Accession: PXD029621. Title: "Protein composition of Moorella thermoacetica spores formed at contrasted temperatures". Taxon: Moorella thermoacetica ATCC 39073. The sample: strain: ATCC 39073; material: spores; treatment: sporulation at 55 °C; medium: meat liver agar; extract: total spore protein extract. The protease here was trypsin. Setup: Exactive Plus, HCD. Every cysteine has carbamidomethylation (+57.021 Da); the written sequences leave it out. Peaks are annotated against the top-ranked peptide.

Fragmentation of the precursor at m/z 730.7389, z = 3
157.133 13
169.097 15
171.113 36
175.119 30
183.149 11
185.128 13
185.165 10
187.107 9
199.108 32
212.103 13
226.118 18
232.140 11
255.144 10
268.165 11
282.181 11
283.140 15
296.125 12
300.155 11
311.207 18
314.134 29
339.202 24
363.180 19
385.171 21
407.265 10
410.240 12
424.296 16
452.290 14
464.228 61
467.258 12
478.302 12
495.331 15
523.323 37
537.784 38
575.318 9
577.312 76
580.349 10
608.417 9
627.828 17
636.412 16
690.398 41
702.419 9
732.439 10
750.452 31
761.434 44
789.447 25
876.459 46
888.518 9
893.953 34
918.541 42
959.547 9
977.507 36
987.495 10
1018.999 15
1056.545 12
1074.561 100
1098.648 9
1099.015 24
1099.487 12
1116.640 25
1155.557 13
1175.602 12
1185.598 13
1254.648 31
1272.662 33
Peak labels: y1 +R (175.119) | y2 +G (232.140) | y3 +M (363.180) | y4 +T (464.228) | y5 +I (577.312) | y6 +L (690.398) | y7 +A (761.434) | y8 +D (876.459) | y9 +T (977.507) | y10 +P (1074.561) | y10++ (537.784) | y11 +T (1175.602) | y12 +P (1272.662) | b2 +LG (171.113) | b3 +P (268.165) | b4 +A (339.202) | b5 +L (452.290) | b6 +A (523.323) | b7 +L (636.412) | b9 +GG (750.452) | b11 +PA (918.541) | b13 +PT (1116.640) | y10-H2O (1056.545) | y12-H2O (1254.648) | y12-H2O++ (627.828) | b9-H2O (732.439) | a4 (311.207) | a6 (495.331) | a7 (608.417) | int. AL-CO (157.133) | int. PA (169.097) | int. AL (185.128) | int. PT (199.108) | int. GGP (212.103) | int. GPA (226.118) | int. PAL (282.181) | int. GGPA (283.140) | int. PTD-H2O (296.125) | int. TPT (300.155) | int. PTD (314.134) | int. PTDA (385.171)
Rank 1: LGPALALGGPAPTPTDALITMGR
Confidence: 99%
Other contenders: n/a
Theoretical neutral mass: 2189.1878 Da
Explained intensity: 78%